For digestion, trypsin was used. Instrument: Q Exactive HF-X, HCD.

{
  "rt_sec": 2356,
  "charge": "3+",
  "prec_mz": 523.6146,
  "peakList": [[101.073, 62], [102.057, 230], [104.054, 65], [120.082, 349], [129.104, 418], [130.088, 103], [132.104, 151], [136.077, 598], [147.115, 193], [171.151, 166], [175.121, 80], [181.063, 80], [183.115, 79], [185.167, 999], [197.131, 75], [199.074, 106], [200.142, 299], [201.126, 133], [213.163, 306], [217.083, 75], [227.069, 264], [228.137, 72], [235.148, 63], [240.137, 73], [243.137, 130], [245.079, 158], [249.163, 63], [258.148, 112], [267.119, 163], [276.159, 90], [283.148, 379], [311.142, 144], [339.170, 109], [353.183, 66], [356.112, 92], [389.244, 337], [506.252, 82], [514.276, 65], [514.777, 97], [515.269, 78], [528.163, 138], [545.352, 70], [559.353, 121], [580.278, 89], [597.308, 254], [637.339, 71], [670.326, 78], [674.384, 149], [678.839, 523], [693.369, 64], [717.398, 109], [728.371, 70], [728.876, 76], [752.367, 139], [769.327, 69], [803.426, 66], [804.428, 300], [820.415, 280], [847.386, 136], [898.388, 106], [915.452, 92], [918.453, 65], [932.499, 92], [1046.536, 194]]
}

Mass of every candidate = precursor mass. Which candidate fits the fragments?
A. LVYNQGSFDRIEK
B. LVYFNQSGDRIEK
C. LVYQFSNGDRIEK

B, namely LVYFNQSGDRIEK.

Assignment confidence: 0.99
Interpreted peaks: a_2 (185.167) | imm. Y (136.077) | y_11^2+ (678.839) | y_1-H2O (129.104) | YF-CO internal (283.148) | imm. F (120.082) | y_3 (389.244) | b_2 (213.163) | y_7 (804.428) | y_10^2+ (597.308) | imm. E (102.057) | y_9 (1046.536) | y_1 (147.115) | YF internal (311.142) | IE internal (243.137) | y_2-H2O (258.148) | y_6 (717.398) | y_1-NH3 (130.088) | y_8 (932.499) | y_2 (276.159) | y_11-NH3^2+ (670.326) | y_12^2+ 13C (728.876) | b_5 (637.339) | y_12^2+ (728.371) | y_4 (545.352) | imm. Q (101.073)